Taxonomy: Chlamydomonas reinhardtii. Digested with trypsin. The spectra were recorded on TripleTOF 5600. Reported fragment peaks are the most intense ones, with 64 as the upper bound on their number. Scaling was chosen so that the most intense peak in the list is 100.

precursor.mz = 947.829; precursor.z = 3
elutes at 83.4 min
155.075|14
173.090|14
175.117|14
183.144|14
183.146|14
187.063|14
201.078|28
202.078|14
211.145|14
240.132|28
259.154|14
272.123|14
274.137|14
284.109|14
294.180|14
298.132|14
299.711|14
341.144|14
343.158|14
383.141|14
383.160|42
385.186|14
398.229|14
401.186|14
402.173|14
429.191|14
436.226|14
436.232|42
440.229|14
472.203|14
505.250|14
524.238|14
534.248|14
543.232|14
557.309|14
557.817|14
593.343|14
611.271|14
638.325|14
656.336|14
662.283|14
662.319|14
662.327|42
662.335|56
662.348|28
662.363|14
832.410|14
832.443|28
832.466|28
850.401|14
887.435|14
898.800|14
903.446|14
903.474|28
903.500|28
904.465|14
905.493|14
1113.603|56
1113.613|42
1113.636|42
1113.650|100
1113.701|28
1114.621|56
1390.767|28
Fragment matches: 173.090: a2 | 175.117: y1 | 272.123: int. AEA | 274.137: y4-18(2+) | 383.160: b4-18 | 436.232: y3 | 472.203: b5 | 557.309: y10(2+) | 638.325: b7-18 | 656.336: b7 | 662.327: y5 | 832.443: y7 | 903.474: y8 | 1113.603: y10
Putative peptide: EAEAALAADPAANKEYLPIAGLPEFNR
Confidence in the match: 0.90
Competing matches: none
Modified residues: none
Formula: C127H197N33O41
Calculated mass: 2840.4345 Da
Matched intensity: 25%
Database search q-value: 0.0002
Source protein: Aspartate aminotransferase (CHLRE_09g387726v5, A8J129)
Residues: 75-101
Taxon: Chlamydomonas reinhardtii